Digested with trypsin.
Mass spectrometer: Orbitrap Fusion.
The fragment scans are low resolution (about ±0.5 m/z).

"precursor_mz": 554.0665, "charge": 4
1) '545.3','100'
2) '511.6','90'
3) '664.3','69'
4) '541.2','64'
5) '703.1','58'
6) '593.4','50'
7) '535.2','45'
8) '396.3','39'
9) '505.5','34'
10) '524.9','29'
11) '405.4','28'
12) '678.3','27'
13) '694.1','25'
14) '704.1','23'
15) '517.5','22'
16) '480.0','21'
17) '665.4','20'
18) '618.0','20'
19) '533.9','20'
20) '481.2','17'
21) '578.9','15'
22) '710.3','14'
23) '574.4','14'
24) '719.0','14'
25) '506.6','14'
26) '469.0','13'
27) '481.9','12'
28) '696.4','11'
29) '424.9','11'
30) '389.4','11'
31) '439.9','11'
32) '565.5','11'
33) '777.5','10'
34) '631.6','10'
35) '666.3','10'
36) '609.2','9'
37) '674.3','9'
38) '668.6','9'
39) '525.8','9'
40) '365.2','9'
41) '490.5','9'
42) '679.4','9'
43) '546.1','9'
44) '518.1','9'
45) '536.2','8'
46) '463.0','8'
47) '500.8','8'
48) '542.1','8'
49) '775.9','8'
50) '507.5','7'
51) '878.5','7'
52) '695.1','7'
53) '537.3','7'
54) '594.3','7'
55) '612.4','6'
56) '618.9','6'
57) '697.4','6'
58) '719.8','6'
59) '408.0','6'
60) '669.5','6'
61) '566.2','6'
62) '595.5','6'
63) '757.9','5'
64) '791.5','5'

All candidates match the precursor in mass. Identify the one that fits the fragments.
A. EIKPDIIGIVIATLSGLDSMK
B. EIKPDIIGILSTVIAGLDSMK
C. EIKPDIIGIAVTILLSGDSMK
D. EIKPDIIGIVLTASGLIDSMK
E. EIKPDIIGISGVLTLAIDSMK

Candidate E. The matched b and y ions number 12 for A, 11 for B, 12 for C, 11 for D and 21 for E.

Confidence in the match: 0.99
Peak annotations:
y6	664.3
y14^2	703.1
y5	593.4
b7^2	405.4
b6-H2O	678.3
y6 iso1	665.4
y12^2	618.0
b10^2	533.9
y11^2	574.4
b14^2	719.0
b6	696.4
y8^2	439.9
y7	777.5
y13^2	674.3
b13^2	668.6
y3	365.2
b9^2	490.5
b6-H2O iso1	679.4
y8	878.5
y5 iso1	594.3
b6 iso1	697.4
b5-NH3	566.2
b7-H2O	791.5